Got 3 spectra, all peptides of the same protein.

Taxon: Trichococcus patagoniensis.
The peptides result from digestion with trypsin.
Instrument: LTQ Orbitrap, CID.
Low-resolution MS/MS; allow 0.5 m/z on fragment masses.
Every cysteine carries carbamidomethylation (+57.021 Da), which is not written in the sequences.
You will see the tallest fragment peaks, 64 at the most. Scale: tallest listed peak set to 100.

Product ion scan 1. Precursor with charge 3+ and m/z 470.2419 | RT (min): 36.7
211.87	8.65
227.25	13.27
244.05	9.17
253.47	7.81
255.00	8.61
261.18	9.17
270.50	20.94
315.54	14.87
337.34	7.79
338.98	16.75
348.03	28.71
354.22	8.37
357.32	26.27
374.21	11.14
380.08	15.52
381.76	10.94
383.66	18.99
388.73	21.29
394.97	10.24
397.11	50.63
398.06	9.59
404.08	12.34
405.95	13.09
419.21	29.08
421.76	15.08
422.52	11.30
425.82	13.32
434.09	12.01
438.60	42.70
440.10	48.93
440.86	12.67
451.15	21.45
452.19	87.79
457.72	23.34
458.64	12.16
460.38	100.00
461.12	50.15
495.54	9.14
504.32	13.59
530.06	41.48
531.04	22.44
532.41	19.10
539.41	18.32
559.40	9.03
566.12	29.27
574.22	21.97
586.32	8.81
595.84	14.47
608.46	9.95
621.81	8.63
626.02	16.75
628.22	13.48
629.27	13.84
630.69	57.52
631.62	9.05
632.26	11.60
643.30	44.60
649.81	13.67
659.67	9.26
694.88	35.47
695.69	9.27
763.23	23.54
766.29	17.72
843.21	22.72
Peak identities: 348.03 [y4 or y7++]; 383.66 [y8++]; 419.21 [y5]; 440.10 [y9++]; 504.32 [y11++]; 530.06 [b6]; 566.12 [y6]; 643.30 [b7]; 766.29 [y8]; 843.21 [b9]
Possible identities: {"SSNLGAIAEFASGGK": "99%"}

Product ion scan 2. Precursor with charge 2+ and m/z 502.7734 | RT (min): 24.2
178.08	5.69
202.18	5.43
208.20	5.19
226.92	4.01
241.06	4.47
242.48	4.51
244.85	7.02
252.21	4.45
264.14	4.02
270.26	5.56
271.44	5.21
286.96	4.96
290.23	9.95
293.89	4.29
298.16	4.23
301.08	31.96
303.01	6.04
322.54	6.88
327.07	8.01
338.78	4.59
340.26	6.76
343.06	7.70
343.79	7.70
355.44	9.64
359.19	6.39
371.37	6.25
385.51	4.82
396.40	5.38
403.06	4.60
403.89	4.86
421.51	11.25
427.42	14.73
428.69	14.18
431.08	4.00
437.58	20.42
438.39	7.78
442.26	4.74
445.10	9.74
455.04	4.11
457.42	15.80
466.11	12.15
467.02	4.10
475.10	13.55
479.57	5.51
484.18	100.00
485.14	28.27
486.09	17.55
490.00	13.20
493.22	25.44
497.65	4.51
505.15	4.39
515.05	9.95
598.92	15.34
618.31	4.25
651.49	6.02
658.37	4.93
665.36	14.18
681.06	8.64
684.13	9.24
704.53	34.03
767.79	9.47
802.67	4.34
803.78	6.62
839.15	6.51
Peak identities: 301.08 [b4]; 403.06 [y3]; 490.00 [y4]; 515.05 [b6]; 704.53 [y6]
Possible identities: {"SGGVTISDLR": "98%"}

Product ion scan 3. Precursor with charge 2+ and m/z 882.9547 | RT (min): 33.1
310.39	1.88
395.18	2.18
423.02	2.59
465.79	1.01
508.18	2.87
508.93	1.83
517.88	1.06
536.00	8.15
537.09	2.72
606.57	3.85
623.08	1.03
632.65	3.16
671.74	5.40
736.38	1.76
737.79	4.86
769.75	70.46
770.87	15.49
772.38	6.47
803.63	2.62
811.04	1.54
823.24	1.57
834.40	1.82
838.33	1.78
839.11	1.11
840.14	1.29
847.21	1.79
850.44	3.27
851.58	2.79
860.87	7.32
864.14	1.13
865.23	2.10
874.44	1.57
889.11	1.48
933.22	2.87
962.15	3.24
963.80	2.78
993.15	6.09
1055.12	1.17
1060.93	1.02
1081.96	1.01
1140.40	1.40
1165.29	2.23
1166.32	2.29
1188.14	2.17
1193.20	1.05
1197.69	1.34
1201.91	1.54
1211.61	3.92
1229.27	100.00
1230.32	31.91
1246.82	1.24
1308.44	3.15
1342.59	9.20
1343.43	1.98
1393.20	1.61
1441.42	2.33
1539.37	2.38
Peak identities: 395.18 [a4]; 423.02 [b4]; 508.18 [a5]; 536.00 [b5]; 537.09 [b5 iso1]; 671.74 [y11++]; 769.75 [y13++]; 962.15 [b9]; 1229.27 [y10]; 1230.32 [y10 iso1]; 1308.44 [b12]; 1342.59 [y11]; 1343.43 [y11 iso1]; 1441.42 [y12]
Possible identities: {"ILPVIPAEEAM(ox)QYM(ox)K": "99%"}

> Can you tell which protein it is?
Pyruvate-ferredoxin/flavodoxin oxidoreductase (C8U37_108128, A0A2T5IL92).

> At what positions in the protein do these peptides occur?
SGGVTISDLR (461-470), ILPVIPAEEAMQYMK (570-584), SSNLGAIAEFASGGK (1010-1024).

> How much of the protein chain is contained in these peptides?
Residue count: 40 covered of 1179 total (3%).